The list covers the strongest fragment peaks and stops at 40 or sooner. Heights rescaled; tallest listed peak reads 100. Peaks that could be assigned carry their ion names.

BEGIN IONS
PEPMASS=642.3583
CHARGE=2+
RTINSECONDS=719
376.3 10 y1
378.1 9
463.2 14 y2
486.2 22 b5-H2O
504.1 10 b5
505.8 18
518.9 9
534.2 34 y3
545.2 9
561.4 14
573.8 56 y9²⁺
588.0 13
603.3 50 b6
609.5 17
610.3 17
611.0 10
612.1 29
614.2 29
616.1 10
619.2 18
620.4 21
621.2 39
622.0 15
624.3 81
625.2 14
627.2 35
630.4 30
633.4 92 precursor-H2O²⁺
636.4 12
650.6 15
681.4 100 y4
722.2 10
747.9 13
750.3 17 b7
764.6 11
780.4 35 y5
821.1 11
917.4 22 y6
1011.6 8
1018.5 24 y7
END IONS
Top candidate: HGATHVFASK(tmt)
ID confidence: 99%
Formula: C55[13C]4H91N16[15N]O15
Calculated monoisotopic mass: 1282.6985 Da
Precursor mass error: +2.8 ppm
Explained intensity: 49%
Bond coverage: 8 of 9
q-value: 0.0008
Precursor neutral mass: 1282.702 Da
Order not shown by the fragments: G2-A3

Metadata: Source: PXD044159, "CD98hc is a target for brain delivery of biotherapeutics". Derived from Homo sapiens. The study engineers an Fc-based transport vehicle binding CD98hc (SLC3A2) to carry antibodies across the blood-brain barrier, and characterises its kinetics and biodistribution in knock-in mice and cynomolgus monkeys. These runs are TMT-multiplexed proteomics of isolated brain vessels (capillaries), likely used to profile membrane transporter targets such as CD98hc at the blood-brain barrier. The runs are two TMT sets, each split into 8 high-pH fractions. The sample was digested using trypsin. For these measurements the instrument was Orbitrap Fusion and fragmentation was done by CID. Fragment masses are of low resolution, good to about 0.5 m/z.